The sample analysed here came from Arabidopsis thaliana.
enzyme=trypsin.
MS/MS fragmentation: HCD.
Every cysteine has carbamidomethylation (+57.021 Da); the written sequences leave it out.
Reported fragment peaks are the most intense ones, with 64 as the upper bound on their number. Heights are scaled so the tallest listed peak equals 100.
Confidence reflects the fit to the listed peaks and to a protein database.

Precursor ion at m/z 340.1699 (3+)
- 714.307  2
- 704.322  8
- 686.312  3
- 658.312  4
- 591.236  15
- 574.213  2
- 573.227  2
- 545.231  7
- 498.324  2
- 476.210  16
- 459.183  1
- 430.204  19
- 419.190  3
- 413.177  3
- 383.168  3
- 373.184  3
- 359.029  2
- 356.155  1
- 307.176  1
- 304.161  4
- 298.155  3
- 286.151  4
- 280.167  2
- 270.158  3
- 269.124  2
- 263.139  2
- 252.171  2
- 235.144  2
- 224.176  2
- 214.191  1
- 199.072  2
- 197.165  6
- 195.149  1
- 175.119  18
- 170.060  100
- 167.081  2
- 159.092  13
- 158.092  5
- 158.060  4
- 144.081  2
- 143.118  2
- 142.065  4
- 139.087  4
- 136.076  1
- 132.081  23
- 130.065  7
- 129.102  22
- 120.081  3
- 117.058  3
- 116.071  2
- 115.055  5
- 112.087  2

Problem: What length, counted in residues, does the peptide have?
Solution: The peptide is 8 residues long.

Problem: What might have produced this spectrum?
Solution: WKIDGS[Formyl]ER
Assignment confidence: 90%

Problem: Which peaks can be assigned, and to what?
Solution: {"175.12": "y1", "304.16": "y2", "419.19": "y3", "476.21": "y4", "591.24": "y5", "704.32": "y6", "158.09": "b2++", "286.15": "y2-H2O", "459.18": "y4-NH3", "573.23": "y5-H2O", "574.21": "y5-NH3", "686.31": "y6-H2O", "298.16": "b2-NH3", "112.09": "Imm-R-NH3", "159.09": "Imm-W"}

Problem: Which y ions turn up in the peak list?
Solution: y1, y2, y3, y4, y5 and y6.

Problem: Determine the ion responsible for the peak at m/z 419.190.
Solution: m/z 419.190 is due to y3, that is, the last 3 residues (SER), charge 1+.

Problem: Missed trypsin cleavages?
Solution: 1 left uncut: after K2.